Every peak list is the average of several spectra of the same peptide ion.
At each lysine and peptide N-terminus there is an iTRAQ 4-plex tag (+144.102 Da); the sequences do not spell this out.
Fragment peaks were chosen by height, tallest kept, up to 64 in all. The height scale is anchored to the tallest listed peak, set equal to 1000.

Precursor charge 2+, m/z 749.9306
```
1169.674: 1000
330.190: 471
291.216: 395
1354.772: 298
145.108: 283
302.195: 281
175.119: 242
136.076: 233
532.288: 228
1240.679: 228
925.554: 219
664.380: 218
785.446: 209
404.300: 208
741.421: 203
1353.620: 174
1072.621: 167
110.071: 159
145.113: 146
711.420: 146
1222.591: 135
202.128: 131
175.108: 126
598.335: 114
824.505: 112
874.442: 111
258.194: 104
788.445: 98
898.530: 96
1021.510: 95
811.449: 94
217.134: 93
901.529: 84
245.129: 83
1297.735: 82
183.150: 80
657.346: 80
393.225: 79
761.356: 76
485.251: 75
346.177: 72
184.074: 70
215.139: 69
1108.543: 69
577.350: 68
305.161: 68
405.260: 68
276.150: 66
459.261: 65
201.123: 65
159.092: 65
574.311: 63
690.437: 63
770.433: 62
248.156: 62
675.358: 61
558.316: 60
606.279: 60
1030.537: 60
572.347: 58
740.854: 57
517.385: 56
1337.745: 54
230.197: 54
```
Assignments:
175.119  y1 +R
485.251  y3 +YF
598.335  y4 +L
711.420  y5 +I
824.505  y6 +I
925.554  y7 +T
1072.621  y8 +F
1169.674  y9 +P
1297.735  y10 +Q
330.190  b2 +GQ
574.311  b4 +PF
675.358  b5 +T
788.445  b6 +I
901.529  b7 +I
305.161  y2-NH3
657.346  b5-H2O
770.433  b6-H2O
302.195  a2
741.421  prec-NH3^2
215.139  int(TI)
217.134  int(PF-CO)
245.129  int(PF)
346.177  int(PFT)
459.261  int(PFTI)
572.347  int(PFTII)
136.076  immonium Y
145.108  cleaved tag
Suggested sequence: GQPFTIILYFR (near certain)
Residues the ladder does not order: Y9-F10

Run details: Source organism: Plasmodium falciparum. The spectra were recorded with HCD fragmentation.